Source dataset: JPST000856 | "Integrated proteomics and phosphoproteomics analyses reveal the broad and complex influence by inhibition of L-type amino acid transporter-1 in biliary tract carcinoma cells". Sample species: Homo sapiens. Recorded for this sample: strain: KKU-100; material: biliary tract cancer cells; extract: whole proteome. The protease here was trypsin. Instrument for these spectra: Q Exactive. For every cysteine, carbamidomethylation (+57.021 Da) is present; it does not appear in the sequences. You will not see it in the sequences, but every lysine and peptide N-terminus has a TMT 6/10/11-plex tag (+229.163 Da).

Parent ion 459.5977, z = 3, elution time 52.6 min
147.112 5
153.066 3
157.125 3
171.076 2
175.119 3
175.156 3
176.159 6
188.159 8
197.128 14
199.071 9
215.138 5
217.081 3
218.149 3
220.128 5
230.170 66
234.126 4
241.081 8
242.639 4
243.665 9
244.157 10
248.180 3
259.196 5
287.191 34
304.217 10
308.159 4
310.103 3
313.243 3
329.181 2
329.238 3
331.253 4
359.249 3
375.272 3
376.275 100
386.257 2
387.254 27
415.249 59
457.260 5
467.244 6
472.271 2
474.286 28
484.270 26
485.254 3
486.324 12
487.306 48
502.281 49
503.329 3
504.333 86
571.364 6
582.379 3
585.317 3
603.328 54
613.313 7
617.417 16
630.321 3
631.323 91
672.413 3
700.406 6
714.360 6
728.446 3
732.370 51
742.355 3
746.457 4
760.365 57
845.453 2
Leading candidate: GQSEEIQK [confident]
PTMs: only the fixed ones; Mass error: -0.0 ppm; Backbone bonds with an ion: 7 of 7; From protein: Large ribosomal subunit protein eL24 (RPL24, P83731); Organism: Homo sapiens; Measured neutral mass: 1375.771 Da
Peak labels:
147.112 5 unknown
153.066 3 unknown
157.125 3 unknown
171.076 2 unknown
175.119 3 unknown
175.156 3 unknown
176.159 6 unknown
188.159 8 unknown
197.128 14 unknown
199.071 9 internal-SE-H2O
215.138 5 unknown
217.081 3 internal-SE
218.149 3 unknown
220.128 5 unknown
230.170 66 whole tag
234.126 4 unknown
241.081 8 unknown
242.639 4 unknown
243.665 9 unknown
244.157 10 y2-NH3 2+
248.180 3 unknown
259.196 5 a1
287.191 34 b1
304.217 10 unknown
308.159 4 unknown
310.103 3 unknown
313.243 3 unknown
329.181 2 unknown
329.238 3 unknown
331.253 4 unknown
359.249 3 y1-NH3
375.272 3 unknown
376.275 100 y1
386.257 2 unknown
387.254 27 a2
415.249 59 b2
457.260 5 unknown
467.244 6 unknown
472.271 2 unknown
474.286 28 a3
484.270 26 b3-H2O
485.254 3 b3-NH3
486.324 12 y2-H2O
487.306 48 y2-NH3
502.281 49 b3
503.329 3 unknown
504.333 86 y2
571.364 6 unknown
582.379 3 unknown
585.317 3 unknown
603.328 54 a4
613.313 7 b4-H2O
617.417 16 y3
630.321 3 unknown
631.323 91 b4
672.413 3 unknown
700.406 6 unknown
714.360 6 unknown
728.446 3 y4-H2O
732.370 51 a5
742.355 3 b5-H2O
746.457 4 y4
760.365 57 b5
845.453 2 unknown